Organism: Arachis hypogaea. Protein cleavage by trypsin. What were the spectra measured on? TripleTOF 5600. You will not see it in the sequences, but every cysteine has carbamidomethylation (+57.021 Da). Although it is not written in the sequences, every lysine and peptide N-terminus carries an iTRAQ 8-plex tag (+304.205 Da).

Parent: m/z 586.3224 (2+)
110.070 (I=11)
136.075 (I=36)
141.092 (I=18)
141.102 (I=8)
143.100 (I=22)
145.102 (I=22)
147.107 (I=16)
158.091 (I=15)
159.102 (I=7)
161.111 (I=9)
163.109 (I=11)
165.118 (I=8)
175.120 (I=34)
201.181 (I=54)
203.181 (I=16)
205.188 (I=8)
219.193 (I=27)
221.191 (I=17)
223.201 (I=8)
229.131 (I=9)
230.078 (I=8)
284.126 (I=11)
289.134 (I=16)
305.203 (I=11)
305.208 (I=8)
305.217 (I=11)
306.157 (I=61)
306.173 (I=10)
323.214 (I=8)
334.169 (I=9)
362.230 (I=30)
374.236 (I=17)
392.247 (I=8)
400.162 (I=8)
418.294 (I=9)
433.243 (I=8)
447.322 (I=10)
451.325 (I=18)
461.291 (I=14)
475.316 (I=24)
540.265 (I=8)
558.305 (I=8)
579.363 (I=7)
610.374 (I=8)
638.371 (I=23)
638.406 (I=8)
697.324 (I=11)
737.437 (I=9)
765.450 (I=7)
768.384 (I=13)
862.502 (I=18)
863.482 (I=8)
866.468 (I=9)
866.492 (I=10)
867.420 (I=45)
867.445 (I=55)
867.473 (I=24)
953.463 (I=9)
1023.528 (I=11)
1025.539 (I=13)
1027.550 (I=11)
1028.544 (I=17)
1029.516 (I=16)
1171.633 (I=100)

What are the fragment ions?
y1 175.120, y2 306.157, y5 697.324, b1 362.230, b2 475.316, b3 638.371, b4 737.437, b5 866.492, y1-NH3 158.091, y2-NH3 289.134, a2 447.322, a3 610.374, p 1171.633, Imm-Y 136.075, intact tag 305.208

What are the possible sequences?
GLYVEMR
Chance of being right: 98%

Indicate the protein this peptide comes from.
RNA helicase (Ahy_A02g005555, A0A445E6Z9), residues 143 to 149.